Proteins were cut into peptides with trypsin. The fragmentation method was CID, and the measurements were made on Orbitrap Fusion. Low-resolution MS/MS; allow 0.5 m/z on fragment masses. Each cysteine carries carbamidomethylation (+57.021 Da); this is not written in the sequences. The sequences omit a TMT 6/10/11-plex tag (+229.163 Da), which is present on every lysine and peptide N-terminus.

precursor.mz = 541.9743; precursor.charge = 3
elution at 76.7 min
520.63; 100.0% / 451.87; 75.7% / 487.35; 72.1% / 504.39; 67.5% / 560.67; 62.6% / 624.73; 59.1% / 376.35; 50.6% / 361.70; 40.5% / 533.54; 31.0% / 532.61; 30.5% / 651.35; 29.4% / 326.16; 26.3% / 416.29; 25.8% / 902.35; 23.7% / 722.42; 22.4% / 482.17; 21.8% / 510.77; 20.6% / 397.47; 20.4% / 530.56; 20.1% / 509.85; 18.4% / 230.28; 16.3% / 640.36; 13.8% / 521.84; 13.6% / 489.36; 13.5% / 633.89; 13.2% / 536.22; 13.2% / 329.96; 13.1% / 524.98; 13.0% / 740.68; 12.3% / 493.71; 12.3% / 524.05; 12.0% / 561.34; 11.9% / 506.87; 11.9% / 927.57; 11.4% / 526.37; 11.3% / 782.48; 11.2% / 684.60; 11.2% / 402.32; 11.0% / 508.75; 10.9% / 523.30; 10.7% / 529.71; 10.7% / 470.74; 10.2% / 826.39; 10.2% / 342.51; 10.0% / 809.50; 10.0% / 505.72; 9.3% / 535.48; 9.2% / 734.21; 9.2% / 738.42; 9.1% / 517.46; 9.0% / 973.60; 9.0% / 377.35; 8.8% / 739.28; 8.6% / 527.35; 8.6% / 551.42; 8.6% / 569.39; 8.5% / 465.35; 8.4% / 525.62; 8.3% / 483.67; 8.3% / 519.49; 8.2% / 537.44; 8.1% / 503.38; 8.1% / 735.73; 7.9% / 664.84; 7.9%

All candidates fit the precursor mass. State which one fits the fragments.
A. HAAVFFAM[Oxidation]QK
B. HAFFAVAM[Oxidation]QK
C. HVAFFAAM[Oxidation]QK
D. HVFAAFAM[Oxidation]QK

Answer: C
Per candidate, the matched b and y ions number 13 for A, 14 for B, 18 for C and 15 for D.

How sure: near certain
Fragment ions:
- y3++, 326.16
- y4++, 361.70
- y1, 376.35
- y1 13C, 377.35
- y5++, 397.47
- b5++, 416.29
- b6++, 451.87
- y6++, 470.74
- b7++, 487.35
- y2, 504.39
- b8++, 560.67
- b9++, 624.73
- y3, 651.35
- y4, 722.42
- b7, 973.60